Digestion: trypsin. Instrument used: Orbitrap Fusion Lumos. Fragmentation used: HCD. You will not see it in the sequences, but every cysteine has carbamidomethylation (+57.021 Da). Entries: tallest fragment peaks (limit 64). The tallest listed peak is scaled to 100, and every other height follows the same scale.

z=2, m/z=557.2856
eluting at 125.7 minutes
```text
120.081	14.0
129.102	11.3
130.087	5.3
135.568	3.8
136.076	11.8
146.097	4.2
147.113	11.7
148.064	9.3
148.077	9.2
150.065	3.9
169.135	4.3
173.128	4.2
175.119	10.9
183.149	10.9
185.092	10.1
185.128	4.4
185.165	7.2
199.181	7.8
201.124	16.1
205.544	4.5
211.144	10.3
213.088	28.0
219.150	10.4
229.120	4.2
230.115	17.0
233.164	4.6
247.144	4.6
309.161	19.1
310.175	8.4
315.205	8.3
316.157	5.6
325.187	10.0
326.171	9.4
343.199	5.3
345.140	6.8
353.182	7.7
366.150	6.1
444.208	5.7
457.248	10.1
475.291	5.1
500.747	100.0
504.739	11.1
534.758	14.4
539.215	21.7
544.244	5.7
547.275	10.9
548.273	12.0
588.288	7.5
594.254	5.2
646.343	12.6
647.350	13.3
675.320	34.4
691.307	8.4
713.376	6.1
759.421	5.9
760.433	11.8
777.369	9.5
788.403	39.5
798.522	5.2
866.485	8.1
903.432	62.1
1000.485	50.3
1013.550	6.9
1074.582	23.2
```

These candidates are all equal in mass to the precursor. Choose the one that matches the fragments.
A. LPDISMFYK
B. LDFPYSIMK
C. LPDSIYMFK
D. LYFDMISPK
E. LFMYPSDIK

A

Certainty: 0.99
Labelled peaks: y(1) +K 147.113; y(2) +Y 310.175; y(3) +F 457.248; y(4) +M 588.288; y(5) +S 675.320; y(6) +I 788.403; y(7) +D 903.432; y(8) +P 1000.485; y(8)++ 500.747; b(2) +LP 211.144; b(3) +D 326.171; y(1)-H2O 129.102; y(1)-NH3 130.087; a(2) 183.149; internal IS-CO 173.128; internal PD-CO 185.092; internal IS 201.124; internal PD 213.088; internal DI 229.120; internal SMF 366.150; internal PDISM 544.244; imm. F 120.081; imm. Y 136.076